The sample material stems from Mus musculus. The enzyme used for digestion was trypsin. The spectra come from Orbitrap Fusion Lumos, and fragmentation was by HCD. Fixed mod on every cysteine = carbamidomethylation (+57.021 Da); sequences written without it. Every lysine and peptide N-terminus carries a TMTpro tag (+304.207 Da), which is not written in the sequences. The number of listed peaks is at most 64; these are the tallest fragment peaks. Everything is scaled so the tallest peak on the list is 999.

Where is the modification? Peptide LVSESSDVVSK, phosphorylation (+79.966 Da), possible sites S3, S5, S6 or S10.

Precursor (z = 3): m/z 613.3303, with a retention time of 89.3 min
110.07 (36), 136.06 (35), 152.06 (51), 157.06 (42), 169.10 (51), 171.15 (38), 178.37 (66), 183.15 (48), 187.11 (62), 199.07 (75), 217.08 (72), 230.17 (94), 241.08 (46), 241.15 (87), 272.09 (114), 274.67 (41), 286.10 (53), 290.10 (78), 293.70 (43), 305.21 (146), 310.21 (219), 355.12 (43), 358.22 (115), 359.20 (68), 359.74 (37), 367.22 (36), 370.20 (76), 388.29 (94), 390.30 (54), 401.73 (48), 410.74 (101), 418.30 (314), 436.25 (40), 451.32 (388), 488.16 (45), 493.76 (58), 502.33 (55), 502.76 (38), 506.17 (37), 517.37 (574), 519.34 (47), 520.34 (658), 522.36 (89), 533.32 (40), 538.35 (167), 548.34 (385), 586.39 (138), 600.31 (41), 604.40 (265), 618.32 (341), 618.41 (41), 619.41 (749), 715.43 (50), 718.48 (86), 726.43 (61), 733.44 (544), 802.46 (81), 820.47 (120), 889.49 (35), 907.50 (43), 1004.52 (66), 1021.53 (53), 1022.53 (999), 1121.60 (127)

y2 at 618.32, b7 at 1022.53 and b8 at 1121.60 can be matched with the modification on S10, but not with it on S6. Agreement with y2 at 618.32, b7 at 1022.53 and b8 at 1121.60 is found for S10 but not for S5. The modification must be on S10, not on S3, to fit y2 at 618.32, b4 at 733.44 and b7 at 1022.53. The site is S10, that is, LVSESSDVVS(+79.97)K.

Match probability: 99%
Peak annotations: 169.10 is int VS-H2O | 187.11 is int VS | 199.07 is int SE-H2O | 217.08 is int SE | 272.09 is int SSD-H2O | 290.10 is int SSD | 305.21 is intact tag | 310.21 is y3-H3PO4++ | 359.20 is y3++ | 359.74 is y4-H3PO4++ | 390.30 is a1 | 418.30 is b1 | 451.32 is y1 | 517.37 is b2 | 520.34 is y2-H3PO4 | 586.39 is b3-H2O | 600.31 is y2-H2O | 604.40 is b3 | 618.32 is y2 | 619.41 is y3-H3PO4 | 715.43 is b4-H2O | 718.48 is y4-H3PO4 | 733.44 is b4 | 802.46 is b5-H2O | 820.47 is b5 | 889.49 is b6-H2O | 907.50 is b6 | 1004.52 is b7-H2O | 1022.53 is b7 | 1121.60 is b8